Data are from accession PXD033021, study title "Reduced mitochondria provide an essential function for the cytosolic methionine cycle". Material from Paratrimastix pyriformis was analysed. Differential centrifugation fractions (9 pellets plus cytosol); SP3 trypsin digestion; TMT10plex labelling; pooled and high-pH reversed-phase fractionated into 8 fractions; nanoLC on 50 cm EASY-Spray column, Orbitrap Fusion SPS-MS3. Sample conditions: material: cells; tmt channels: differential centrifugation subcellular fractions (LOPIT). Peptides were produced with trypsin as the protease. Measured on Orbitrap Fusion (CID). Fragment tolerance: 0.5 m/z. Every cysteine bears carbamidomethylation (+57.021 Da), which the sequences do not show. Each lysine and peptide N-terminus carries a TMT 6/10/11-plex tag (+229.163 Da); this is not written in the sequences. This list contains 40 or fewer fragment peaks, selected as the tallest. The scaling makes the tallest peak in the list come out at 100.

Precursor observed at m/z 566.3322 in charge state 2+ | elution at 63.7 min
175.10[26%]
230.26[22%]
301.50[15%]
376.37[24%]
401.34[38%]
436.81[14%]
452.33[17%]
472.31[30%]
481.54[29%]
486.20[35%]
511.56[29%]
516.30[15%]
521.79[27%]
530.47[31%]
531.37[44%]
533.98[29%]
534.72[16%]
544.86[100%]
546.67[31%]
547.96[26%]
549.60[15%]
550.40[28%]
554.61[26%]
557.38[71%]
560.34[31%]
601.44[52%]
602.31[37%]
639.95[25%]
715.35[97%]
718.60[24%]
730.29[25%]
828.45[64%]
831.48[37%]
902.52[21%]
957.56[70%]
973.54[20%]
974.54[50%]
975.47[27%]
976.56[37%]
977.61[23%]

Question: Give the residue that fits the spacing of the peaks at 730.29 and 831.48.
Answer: The match is threonine (T): gap 101.19, residue mass 101.05.

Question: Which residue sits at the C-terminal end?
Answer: Residue: arginine (R).

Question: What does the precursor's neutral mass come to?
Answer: 1130.650 Da, obtained as 2 × (m/z − 1.00728).

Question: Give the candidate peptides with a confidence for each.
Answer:
* ATEAIIER	very high

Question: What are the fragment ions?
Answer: 175.10 -> y1+, 530.47 -> y4+, 601.44 -> y5+, 730.29 -> y6+, 831.48 -> y7+, 531.37 -> b3+, 715.35 -> b5+, 828.45 -> b6+, 957.56 -> b7+, 301.50 -> y5++ or b1+, 557.38 -> precursor-H2O++

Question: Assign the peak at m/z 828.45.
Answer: The annotation at m/z 828.45 is b6+, which stands for the first 6 residues (ATEAII), charge 1+.

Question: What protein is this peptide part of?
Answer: Armadillo repeat-containing protein 8 (PAPYR_10960, A0ABQ8U7G4), residues 198 to 205.

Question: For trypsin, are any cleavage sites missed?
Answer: Missed sites: 0.

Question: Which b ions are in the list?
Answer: b3, b5, b6 and b7.